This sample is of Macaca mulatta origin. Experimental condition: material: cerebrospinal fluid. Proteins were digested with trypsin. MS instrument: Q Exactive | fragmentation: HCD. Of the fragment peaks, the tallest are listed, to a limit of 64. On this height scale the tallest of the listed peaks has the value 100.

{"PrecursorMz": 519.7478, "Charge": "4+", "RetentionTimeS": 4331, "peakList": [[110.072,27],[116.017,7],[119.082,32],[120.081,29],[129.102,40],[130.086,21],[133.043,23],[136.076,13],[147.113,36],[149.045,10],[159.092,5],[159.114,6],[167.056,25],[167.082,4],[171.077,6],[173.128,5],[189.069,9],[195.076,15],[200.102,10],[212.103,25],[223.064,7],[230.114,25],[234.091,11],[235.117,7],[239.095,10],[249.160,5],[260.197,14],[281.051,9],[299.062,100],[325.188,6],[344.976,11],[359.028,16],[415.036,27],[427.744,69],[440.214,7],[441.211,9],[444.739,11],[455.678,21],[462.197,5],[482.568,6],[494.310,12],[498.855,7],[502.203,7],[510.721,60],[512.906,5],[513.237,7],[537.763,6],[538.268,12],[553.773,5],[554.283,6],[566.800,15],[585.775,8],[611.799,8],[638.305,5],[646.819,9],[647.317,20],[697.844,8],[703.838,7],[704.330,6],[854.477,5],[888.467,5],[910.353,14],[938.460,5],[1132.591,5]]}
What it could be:
1) TQPNLDNC(+57.02)PFHEQPHLK isolated at M+1 | 55%
2) TQPNLDN(+0.98)C(+57.02)PFHEQPHLK | 25%
3) TQPN(+0.98)LDNC(+57.02)PFHEQPHLK | 5%
Neutral mass: 2074.962 Da (M+1 peak)
Matched peaks, assuming the first: 129.102 (y1-H2O), 147.113 (y1), 120.081 (immonium F), 110.072 (immonium H), 212.103 (b2-H2O), 230.114 (b2), 133.043 (immonium C(cam)), 130.086 (y1-NH3), 647.317 (y10++ isotope), 566.800 (y9++), 260.197 (y2), 494.310 (y4), 444.739 (y7++), 646.819 (y10++), 441.211 (b4), 440.214 (internal PNLD), 703.838 (y11++), 325.188 (internal PNL), 1132.591 (y9), 888.467 (y7), 638.305 (y10-NH3++)